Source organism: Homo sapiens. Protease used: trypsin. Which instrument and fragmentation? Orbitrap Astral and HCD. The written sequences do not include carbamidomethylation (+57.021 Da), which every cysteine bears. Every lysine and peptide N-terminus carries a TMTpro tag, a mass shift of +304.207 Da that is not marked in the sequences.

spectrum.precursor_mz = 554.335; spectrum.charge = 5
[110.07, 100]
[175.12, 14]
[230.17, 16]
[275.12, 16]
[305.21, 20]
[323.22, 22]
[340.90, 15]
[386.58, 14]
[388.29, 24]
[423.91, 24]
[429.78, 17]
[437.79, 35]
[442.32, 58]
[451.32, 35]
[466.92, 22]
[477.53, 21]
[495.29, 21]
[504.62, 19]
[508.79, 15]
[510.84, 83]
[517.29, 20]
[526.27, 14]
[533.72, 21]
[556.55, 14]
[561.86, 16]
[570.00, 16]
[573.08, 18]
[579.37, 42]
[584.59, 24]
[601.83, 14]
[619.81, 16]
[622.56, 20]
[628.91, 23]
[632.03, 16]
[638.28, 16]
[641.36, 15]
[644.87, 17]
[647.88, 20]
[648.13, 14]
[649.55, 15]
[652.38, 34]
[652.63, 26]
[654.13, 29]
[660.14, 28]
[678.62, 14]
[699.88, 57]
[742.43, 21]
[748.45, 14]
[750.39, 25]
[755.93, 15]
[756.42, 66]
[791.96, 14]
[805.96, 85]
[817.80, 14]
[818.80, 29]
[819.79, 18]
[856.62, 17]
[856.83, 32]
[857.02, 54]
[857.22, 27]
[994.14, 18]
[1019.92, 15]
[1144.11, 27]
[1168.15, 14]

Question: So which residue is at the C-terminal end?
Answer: The residue is lysine (K).

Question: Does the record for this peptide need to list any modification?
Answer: No.

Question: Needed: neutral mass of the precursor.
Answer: Taking the proton mass 1.00728 off the m/z and then multiplying by 5 gives 2766.639 Da.

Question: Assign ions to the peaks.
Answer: 110.07: immonium H | 275.12: internal HH | 305.21: tag ion | 340.90: y3(3+) | 386.58: y4(3+) | 423.91: b5(3+) | 437.79: b2(2+) | 442.32: y2(2+) | 451.32: y1 | 466.92: b6(3+) | 504.62: b7(3+) | 510.84: y3(2+) | 579.37: y4(2+) | 628.91: y5(2+) | 632.03: y10(3+) | 699.88: b6(2+) | 756.42: b7(2+) | 805.96: b8(2+)

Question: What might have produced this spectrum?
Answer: {"KHHEEEIVHHKK": "98%"}